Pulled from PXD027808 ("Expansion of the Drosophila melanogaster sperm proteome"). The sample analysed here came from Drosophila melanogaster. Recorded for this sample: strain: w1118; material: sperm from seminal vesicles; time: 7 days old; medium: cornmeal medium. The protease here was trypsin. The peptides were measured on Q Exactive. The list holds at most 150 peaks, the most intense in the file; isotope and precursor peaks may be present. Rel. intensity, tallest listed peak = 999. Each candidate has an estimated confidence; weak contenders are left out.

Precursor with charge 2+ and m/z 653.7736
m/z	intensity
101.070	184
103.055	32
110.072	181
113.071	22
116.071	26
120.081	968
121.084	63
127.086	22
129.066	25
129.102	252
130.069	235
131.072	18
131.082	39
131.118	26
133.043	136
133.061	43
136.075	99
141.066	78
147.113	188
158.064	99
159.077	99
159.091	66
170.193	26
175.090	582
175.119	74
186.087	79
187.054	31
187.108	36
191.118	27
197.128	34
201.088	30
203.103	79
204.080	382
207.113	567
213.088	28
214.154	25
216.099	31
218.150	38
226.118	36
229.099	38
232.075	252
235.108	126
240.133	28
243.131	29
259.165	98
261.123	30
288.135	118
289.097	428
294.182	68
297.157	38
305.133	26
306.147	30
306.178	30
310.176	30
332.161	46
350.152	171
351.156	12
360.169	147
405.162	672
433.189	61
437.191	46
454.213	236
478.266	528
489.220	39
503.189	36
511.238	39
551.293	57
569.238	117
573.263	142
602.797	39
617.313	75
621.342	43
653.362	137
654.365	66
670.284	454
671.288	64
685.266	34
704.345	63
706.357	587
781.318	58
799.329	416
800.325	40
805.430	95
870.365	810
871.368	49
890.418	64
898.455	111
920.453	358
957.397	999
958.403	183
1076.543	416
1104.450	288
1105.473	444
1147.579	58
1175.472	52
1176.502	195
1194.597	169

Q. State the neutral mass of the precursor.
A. 1305.533 Da [(m/z − 1.00728) × 2].

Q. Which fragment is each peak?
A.
120.081  F immonium
121.084  F immonium iso1
129.102  y(1)-H2O
133.043  C(cam) immonium
147.113  y(1)
175.090  a(2)
288.135  AFS-H2O internal
294.182  y(2)
306.147  AFS internal
350.152  b(3)
351.156  b(3) iso1
437.191  b(4)
454.213  y(3)
569.238  y(4)
670.284  y(5)
671.288  y(5) iso1
781.318  y(6)-H2O
799.329  y(6)
870.365  y(7)
871.368  y(7) iso1
957.397  y(8)
958.403  y(8) iso1
1104.450  y(9)

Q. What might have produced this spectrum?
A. MAFSAETDC(+57.02)FK
Assignment confidence: 0.99

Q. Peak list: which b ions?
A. b3 and b4.

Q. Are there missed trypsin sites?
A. There are none.

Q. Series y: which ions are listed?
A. y1, y2, y3, y4, y5, y6, y7, y8 and y9.

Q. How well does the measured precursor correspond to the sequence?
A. Taking 653.7758 as the calculated m/z, the error equals -3.3 ppm.